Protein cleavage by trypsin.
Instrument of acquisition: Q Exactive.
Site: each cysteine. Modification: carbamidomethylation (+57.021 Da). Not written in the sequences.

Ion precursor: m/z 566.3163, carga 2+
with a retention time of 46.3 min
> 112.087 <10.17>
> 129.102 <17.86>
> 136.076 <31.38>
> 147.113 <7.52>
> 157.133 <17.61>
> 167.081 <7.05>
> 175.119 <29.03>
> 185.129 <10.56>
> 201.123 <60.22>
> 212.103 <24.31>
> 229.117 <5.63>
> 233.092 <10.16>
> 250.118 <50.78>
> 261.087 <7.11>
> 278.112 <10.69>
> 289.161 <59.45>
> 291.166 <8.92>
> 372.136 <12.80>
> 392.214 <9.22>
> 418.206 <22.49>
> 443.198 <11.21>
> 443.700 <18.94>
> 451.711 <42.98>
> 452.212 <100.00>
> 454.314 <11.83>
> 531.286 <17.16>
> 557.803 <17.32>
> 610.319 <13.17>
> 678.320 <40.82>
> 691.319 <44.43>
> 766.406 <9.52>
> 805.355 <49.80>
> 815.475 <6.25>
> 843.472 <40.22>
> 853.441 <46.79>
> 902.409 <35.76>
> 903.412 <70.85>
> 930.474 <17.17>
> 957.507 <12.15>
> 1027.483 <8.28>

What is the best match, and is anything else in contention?
ALLRPYENR (99%)

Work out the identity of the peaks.
ion	m/z
Imm-R-NH3	112.087
Imm-Y	136.076
a2	157.133
y1	175.119
b2	185.129
y2	289.161
y3	418.206
b4	454.314
precursor-NH3++	557.803
y5	678.320
a7	815.475
b7	843.472
y7-NH3	930.474
b8	957.507
Probable co-eluting peptide: NYSGVFATSGK (2+), giving y1 147.113, b2 278.112, y3 291.166, y4 392.214, y6 610.319, y8 766.406, y9 853.441